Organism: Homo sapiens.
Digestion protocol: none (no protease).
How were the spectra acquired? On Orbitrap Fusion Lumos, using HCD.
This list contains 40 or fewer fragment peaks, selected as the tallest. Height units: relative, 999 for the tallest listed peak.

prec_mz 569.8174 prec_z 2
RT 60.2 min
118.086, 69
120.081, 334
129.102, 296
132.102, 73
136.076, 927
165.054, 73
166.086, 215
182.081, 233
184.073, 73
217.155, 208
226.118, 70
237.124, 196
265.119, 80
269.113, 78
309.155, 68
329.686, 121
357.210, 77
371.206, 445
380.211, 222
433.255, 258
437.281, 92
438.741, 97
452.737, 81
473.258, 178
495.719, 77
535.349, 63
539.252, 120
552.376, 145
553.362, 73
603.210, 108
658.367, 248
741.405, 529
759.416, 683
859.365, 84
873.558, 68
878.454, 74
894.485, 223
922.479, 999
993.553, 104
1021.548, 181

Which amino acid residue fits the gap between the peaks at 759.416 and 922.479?
A difference of 163.063 is observed; it matches tyrosine (Y), residue mass 163.063.

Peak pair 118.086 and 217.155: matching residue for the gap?
The distance between the peaks is 99.069, which fits the residue mass of valine (V), 99.068.

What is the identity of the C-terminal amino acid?
Residue: valine (V).

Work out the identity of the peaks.
  118.09 y1+ +V
  217.16 y2+ +V
  433.26 b3+ +RYL
  658.37 b5+ +PQ
  329.69 b5++
  759.42 b6+ +T
  922.48 b7+ +Y
  1021.55 b8+ +V
  741.41 b6-H2O+
  371.21 b6-H2O++
  452.74 b7-H2O++
  894.49 a7+
  993.55 a8+
  226.12 PQ internal
  237.12 TY-CO internal
  265.12 TY internal
  136.08 Y immonium

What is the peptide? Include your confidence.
{"RYLPQTYVV": 0.99}

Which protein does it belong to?
Integral membrane protein 2A (ITM2A, O43736), residues 187 to 195.